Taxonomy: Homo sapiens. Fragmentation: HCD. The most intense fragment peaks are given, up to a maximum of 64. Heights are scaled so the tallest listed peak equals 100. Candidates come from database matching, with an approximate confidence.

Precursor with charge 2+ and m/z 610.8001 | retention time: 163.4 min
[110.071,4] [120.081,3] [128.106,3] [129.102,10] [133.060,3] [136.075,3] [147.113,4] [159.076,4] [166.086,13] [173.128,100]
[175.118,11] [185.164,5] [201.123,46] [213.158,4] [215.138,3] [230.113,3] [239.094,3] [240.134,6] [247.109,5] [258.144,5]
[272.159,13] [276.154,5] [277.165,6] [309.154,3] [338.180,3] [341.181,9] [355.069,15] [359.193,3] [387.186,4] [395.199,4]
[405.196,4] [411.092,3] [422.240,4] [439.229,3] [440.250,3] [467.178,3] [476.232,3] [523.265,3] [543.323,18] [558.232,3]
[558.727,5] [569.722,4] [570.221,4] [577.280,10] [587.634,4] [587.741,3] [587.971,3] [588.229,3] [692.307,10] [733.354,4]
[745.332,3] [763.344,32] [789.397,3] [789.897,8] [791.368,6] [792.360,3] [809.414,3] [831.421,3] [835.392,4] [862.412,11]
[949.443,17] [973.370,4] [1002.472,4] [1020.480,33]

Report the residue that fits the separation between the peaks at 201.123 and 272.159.
The gap comes to 71.036. The residue that fits is alanine (A), residue mass 71.037.

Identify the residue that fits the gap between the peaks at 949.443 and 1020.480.
Gap of 71.037 observed, consistent with residue mass 71.037 for alanine (A).

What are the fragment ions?
173.128 is a2 | 201.123 is b2 | 1020.480 is y10 | 763.344 is y7 | 949.443 is y9 | 272.159 is b3 | 862.412 is y8 | 692.307 is y6 | 577.280 is y5 | 129.102 is y1-H2O | 341.181 is b4-H2O | 276.154 is y2 | 258.144 is y2-H2O | 159.076 is internal-AS | 147.113 is y1 | 387.186 is y3-H2O | 1002.472 is y10-H2O | 405.196 is y3 | 359.193 is b4 | 745.332 is y7-H2O | 476.232 is y4 | 440.250 is b5-H2O

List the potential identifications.
SIASVADTAEEK (high)